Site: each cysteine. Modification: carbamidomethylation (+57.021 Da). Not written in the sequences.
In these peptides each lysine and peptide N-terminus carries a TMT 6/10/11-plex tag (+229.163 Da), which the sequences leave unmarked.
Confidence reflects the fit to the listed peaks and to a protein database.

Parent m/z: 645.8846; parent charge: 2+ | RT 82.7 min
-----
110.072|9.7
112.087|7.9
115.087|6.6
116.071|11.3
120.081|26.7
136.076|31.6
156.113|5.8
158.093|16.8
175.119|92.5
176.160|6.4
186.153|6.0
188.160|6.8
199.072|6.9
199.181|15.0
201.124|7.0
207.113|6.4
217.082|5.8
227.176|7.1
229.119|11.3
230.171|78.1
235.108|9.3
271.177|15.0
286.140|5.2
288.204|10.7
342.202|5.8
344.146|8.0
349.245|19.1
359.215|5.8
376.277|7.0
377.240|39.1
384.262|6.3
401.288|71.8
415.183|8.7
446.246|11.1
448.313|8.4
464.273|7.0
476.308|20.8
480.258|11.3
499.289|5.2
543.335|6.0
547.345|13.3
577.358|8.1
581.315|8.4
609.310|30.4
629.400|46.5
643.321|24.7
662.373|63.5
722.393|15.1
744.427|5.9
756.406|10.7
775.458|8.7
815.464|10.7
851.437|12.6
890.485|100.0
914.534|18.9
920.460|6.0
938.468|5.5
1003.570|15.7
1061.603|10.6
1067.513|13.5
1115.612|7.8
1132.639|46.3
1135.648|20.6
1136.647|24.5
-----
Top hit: FVADLDLIR (almost certain, 99%)
Chemical formula: C57[13C]4H100N13[15N]O16
Share of listed intensity explained: 65%
Explained peaks: R-NH3 immonium at 112.087, F immonium at 120.081, y(1)-NH3 at 158.093, y(1) at 175.119, int. LI-CO at 199.181, int. DL-CO at 201.124, int. LI at 227.176, int. DL at 229.119, whole tag at 230.171, y(2)-NH3 at 271.177, int. VAD at 286.140, y(2) at 288.204, int. LDL at 342.202, int. DLD at 344.146, a(1) at 349.245, b(1) at 377.240, y(3)-NH3 at 384.262, y(3) at 401.288, int. ADLD at 415.183, a(2) at 448.313, b(2) at 476.308, y(4)-NH3 at 499.289, b(3) at 547.345, y(5) at 629.400, b(4) at 662.373, y(6) at 744.427, b(5) at 775.458, y(7) at 815.464, b(6) at 890.485, y(8) at 914.534, b(7) at 1003.570

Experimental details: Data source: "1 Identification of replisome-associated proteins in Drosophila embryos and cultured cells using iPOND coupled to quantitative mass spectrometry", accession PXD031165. Organism: Drosophila melanogaster. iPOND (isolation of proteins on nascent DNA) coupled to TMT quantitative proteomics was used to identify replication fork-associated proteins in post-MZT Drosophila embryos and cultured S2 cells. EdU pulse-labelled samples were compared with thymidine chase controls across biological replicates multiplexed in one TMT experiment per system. The sample: extract: iPOND streptavidin pull-down of EdU-labelled nascent chromatin; multiplexed conditions: EdU pulse and thymidine chase replicates. Proteins were cut into peptides with trypsin. Precursors were fragmented using HCD.